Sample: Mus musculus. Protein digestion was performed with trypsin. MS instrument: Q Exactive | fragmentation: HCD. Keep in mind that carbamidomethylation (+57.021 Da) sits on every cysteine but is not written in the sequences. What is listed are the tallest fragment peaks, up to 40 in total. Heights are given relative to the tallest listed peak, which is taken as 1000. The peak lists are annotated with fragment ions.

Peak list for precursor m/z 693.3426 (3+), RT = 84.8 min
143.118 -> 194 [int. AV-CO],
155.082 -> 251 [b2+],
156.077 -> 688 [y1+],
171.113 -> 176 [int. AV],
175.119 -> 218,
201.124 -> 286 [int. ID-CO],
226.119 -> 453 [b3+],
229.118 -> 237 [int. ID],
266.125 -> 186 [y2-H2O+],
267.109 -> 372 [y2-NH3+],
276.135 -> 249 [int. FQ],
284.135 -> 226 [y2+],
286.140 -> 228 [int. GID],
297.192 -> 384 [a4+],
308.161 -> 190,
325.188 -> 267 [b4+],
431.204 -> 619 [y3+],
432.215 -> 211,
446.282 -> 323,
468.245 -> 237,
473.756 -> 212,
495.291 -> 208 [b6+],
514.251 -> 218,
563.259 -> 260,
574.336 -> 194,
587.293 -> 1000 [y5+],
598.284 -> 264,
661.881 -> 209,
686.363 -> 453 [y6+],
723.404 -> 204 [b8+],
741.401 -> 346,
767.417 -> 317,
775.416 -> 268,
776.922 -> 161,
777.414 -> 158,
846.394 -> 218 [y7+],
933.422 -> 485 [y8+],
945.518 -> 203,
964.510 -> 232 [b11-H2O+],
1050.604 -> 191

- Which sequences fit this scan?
  1. GPAVGIDLGTTYSCVGVFQH, probability 0.99

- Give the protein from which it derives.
  Heat shock cognate 71 kDa protein (Hspa8, P63017), residues 4 to 23.

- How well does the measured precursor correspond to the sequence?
  Calc. m/z 693.3386, error +5.8 ppm.